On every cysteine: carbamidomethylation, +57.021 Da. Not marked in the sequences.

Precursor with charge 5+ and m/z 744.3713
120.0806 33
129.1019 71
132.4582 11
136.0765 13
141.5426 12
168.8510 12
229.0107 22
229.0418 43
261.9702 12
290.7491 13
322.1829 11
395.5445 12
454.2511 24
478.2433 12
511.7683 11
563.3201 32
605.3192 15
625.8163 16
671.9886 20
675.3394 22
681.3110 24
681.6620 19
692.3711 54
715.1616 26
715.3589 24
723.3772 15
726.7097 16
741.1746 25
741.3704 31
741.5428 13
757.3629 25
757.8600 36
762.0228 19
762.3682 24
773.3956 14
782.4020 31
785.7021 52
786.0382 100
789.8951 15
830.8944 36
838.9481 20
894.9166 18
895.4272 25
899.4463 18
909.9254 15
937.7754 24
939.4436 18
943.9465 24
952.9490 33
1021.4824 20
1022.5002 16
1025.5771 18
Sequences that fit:
1) KTRPDGNCFYRAFGFSHLEALLDDSKELQRF, probable, 90%
Mods: only the fixed ones
Chemical formula: C166H249N47O49S
Bonds covered: 11 of 30
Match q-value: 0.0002
Source protein: Ubiquitin thioesterase OTUB1 (OTUB1, Q96FW1)
Taxon: Homo sapiens
Neutral mass: 3716.820 Da
Stretches of unproven order: K1-S16, L22-D23, S25-K26, L28-Q29, R30-F31
Interpreted peaks:
m/z 120.0806: Imm-F
m/z 136.0765: Imm-Y
m/z 322.1829: y2
m/z 454.2511: y7^2
m/z 511.7683: y8^2
m/z 563.3201: y4
m/z 605.3192: y15^3
m/z 625.8163: y10^2
m/z 675.3394: y5-NH3
m/z 681.3110: b17^3
m/z 692.3711: y5
m/z 762.0228: b19^3
m/z 773.3956: y13-H2O^2
m/z 782.4020: y13^2
m/z 785.7021: b20^3
m/z 786.0382: b20^3+i
m/z 838.9481: y14^2
m/z 899.4463: b23^3
m/z 937.7754: b24^3
m/z 943.9465: b16-H2O^2
m/z 952.9490: b16^2
m/z 1021.4824: b17^2

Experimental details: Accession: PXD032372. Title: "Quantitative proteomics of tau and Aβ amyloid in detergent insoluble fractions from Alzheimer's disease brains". The biological source of the sample is Homo sapiens. The sample: material: frontal cortex; clinical group: Alzheimer's disease. Enzyme used for proteolysis: Lys-N. The peptide ions were fragmented by HCD; the mass spectrometer was Orbitrap Eclipse.